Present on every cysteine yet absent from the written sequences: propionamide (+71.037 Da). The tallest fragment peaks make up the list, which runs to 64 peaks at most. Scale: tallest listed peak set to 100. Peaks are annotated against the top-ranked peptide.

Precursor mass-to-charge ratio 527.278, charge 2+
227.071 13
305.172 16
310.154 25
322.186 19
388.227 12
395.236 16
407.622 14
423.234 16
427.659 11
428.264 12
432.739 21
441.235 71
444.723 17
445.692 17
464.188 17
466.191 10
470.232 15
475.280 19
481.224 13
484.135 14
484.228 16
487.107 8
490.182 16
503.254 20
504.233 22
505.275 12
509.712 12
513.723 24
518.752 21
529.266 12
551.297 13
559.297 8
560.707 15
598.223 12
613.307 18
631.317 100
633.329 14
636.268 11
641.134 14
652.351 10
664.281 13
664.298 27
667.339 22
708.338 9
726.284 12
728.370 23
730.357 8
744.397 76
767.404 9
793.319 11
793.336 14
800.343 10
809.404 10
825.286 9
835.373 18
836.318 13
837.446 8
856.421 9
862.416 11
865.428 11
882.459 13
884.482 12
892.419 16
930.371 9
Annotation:
  388.227 y3 +VNR
  503.254 y4 +D
  631.317 y5 +Q
  744.397 y6 +L
  441.235 y7²⁺ +H
  310.154 b3 +TAH
  423.234 b4 +L
  551.297 b5 +Q
  613.307 y5-H2O
  862.416 b8-NH3
  518.752 prec-NH3²⁺
  322.186 int. AHL
Likeliest peptide: TAHLQDVNR [high]
Monoisotopic mass: 1052.5363 Da
Share of listed intensity explained: 36%
Cleavages seen: 5 of 8
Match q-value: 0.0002
Protein's organism: Homo sapiens

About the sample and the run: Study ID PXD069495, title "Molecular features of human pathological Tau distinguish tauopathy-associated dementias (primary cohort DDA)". Sampled organism(s): Homo sapiens. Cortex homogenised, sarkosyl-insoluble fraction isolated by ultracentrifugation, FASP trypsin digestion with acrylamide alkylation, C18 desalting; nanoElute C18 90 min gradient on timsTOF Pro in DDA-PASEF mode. Recorded for this sample: material: cerebral cortex; clinical group: Alzheimer disease; extract: sarkosyl-insoluble fraction. The digesting enzyme was trypsin. Instrument for these spectra: timsTOF Pro.